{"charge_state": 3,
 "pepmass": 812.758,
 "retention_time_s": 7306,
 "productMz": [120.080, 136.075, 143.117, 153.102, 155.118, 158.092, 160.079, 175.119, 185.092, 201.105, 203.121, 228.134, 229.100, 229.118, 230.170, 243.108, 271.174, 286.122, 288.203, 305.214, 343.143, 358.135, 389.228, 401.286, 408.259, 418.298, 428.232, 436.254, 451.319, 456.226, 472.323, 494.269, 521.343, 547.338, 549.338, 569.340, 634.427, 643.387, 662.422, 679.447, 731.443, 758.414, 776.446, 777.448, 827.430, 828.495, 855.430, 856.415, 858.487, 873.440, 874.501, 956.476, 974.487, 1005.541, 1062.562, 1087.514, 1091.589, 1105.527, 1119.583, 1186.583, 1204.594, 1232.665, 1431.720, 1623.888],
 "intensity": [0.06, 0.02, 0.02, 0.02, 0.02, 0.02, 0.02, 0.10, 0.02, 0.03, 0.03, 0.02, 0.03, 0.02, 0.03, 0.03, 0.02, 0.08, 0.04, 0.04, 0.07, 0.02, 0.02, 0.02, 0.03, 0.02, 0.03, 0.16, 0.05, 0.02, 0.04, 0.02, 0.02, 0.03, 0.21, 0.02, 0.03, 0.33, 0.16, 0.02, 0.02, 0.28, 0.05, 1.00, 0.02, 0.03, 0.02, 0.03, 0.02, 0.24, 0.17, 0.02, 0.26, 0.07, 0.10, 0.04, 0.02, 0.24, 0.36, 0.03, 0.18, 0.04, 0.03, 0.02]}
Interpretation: (tmtpro)-MLLDPMGGIVMTN(deam)DGNAILR
ID confidence: 0.99
Elemental formula: C98[13C]7H179N25[15N]2O32S3; Monoisotopic mass: 2435.2547 Da; Intensity explained: 89%; Source protein: T-complex protein 1 subunit gamma (Cct3, P80318); Position in protein: 49-68; Protein's organism: Mus musculus; Precursor neutral mass: 2435.252 Da; Order not fixed by the main ion series: G15-N16
Fragment matches:
y1-NH3+ 158.092
y1+ 175.119
internal-PM-CO 201.105
internal-GGI 228.134
internal-PM 229.100
internal-LD 229.118
internal-GNA 243.108
y2-NH3+ 271.174
internal-PMG 286.122
y2+ 288.203
tag ion 305.214
internal-PMGG 343.143
internal-DGNA 358.135
y3+ 401.286
a1+ 408.259
b1+ 436.254
internal-PMGGI 456.226
y4+ 472.323
a2+ 521.343
b2+ 549.338
y5-NH3+ 569.340
a3+ 634.427
y6+ 643.387
b3+ 662.422
y7+ 758.414
b4+ 777.448
y8-H2O+ 855.430
y8-NH3+ 856.415
y8+ 873.440
b5+ 874.501
y9-H2O+ 956.476
y9+ 974.487
b6+ 1005.541
b7+ 1062.562
y10-H2O+ 1087.514
a8+ 1091.589
y10+ 1105.527
b8+ 1119.583
y11-H2O+ 1186.583
y11+ 1204.594
b9+ 1232.665
y14+ 1431.720

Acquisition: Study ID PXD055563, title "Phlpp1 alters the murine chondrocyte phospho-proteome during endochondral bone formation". The material is from Mus musculus. The sample: material: chondrocytes; extract: total protein (unenriched); fraction: 10. The protease here was trypsin. For these measurements the instrument was Orbitrap Fusion Lumos.